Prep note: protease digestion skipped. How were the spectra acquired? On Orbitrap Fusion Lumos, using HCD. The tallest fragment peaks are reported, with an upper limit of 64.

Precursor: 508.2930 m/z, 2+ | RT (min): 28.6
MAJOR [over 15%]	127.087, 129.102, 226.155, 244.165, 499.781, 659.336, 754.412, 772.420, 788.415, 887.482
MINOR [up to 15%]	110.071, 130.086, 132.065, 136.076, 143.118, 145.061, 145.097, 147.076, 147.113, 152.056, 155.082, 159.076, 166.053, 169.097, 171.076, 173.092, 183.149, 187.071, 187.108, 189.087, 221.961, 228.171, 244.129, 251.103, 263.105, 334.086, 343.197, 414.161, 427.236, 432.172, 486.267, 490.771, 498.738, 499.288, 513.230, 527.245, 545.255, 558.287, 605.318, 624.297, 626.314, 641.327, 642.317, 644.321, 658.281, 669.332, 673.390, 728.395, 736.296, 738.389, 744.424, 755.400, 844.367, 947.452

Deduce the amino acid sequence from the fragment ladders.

With a charge of 2+, the precursor at m/z 508.2930 amounts to 1014.571 Da as a neutral molecule.

y fragments, read from the C-terminus, starting with one water and one proton (19.018):
y1 147.113: +128.095 = K
y2 244.165: +97.052 = P
y ion 673.390: +429.225 = unidentified residues
y ion 788.415: +115.025 = D
y ion 887.482: +99.067 = V
From the final y ion to the whole peptide (MH+): 128.10 = K

b series read N-terminus first; origin at a proton (1.007):
b2 228.171: +227.164 = a gap that could be K + V
b3 343.197: +115.026 = D
b5 558.287: +215.090 = a gap that could be N + T, or Q + S
b6 659.336: +101.049 = T
b7 772.420: +113.084 = L/I
Gap from the last b ion to MH+ - H2O: 225.15 = a gap that could be K + P

From these steps alone: KVD<215.090>TLPK. Any L could be I.

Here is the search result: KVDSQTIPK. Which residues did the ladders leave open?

SQ accounts for the 215.090 gap (calc. 215.091).
Whole peptide: calculated 1014.571 Da, measured 1014.571.

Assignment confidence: 99%
Assignments: 147.113 is y1; 244.165 is y2; 673.390 is y6; 788.415 is y7; 887.482 is y8; 228.171 is b2; 343.197 is b3; 558.287 is b5; 659.336 is b6; 772.420 is b7; 129.102 is y1-H2O; 130.086 is y1-NH3; 226.155 is y2-H2O; 641.327 is b6-H2O; 754.412 is b7-H2O; 755.400 is b7-NH3; 744.424 is a7; 499.288 is precursor-H2O++; 499.781 is precursor-NH3++; 432.172 is internal-DSQT